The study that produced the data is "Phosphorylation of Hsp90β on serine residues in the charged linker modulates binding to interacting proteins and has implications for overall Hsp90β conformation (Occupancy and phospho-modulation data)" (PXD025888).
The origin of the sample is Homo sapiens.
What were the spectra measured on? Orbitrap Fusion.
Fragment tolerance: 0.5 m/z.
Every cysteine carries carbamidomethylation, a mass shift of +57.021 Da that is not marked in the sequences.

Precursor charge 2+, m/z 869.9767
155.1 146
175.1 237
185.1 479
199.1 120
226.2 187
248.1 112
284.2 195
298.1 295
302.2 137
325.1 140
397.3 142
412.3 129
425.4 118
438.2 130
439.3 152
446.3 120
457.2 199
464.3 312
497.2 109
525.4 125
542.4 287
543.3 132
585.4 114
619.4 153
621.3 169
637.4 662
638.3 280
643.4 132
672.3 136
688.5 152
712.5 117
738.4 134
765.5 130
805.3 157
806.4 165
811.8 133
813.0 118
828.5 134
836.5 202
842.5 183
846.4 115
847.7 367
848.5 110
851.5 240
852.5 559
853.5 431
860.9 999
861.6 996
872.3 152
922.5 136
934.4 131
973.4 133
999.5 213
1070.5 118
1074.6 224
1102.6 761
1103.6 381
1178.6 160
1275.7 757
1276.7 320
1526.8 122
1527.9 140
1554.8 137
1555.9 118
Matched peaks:
- 185.1: y1
- 298.1: b3 or y2
- 412.3: y3
- 446.3: b4-H2O
- 464.3: b4
- 619.4: y5-H2O
- 637.4: y5
- 672.3: b7-NH3
- 712.5: y13-H2O²⁺ or b14-H2O²⁺
- 846.4: a9
- 860.9: p-H2O²⁺
- 922.5: y8
- 973.4: b10
- 1074.6: a11
- 1102.6: b11
- 1103.6: b11+i
- 1178.6: y11
- 1275.7: y12
- 1276.7: y12+i
- 1526.8: a15
- 1554.8: b15
- 1555.9: b15+i
Suggested sequence: LPSR[+10.0083]PGAQGVEPQNLR[+10.0083] 0.99
Modifications: a heavy SILAC label on R4 and a heavy SILAC label on R16
Calculated monoisotopic mass: 1737.9389 Da
Mass error: -0.0 ppm
Bonds covered: 7 of 15
Species: Homo sapiens
Order not shown by the fragments: L1-R4, G6-Q8, G9-V10, P12-Q13, N14-L15